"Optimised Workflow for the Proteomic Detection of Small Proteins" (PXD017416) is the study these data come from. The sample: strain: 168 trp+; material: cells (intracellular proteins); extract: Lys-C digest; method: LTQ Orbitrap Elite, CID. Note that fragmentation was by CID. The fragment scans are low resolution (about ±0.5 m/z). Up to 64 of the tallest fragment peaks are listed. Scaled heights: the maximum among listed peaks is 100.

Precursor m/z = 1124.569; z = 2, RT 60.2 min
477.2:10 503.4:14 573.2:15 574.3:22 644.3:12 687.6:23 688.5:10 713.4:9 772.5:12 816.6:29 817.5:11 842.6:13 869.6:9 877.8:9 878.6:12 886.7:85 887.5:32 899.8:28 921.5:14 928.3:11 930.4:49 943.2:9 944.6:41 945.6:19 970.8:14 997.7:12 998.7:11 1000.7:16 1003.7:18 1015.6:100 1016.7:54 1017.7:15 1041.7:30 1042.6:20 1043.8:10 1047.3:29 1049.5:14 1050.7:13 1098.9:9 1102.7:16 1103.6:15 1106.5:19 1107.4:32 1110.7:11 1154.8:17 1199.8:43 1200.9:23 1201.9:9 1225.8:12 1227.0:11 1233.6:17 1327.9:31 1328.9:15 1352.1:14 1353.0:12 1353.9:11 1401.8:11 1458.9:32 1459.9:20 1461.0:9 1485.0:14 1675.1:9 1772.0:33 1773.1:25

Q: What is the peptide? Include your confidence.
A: (+26)-ESFSPSEMQAIAQELASLRK
P(correct): 85%
Alternative assignments: -

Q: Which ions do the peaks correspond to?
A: 477.2 = b4, 503.4 = y4, 574.3 = b5 or y5, 687.6 = y6, 688.5 = y6 isotope, 772.5 = b7-H2O, 816.6 = y7, 817.5 = y7 isotope, 886.7 = y16++, 921.5 = b8, 930.4 = y17++, 944.6 = y8, 945.6 = y8 isotope, 997.7 = y9-H2O, 1003.7 = y18++, 1015.6 = y9, 1016.7 = y9 isotope, 1047.3 = y19++, 1049.5 = b9, 1199.8 = y11, 1200.9 = y11 isotope, 1233.6 = b11, 1327.9 = y12, 1328.9 = y12 isotope, 1458.9 = y13, 1459.9 = y13 isotope, 1675.1 = y15, 1772.0 = y16, 1773.1 = y16 isotope

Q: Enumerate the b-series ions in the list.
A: b4, b8, b9 and b11.

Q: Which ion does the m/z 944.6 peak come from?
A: m/z 944.6 is identified as y8, representing the last 8 residues (QELASLRK), charge 1+.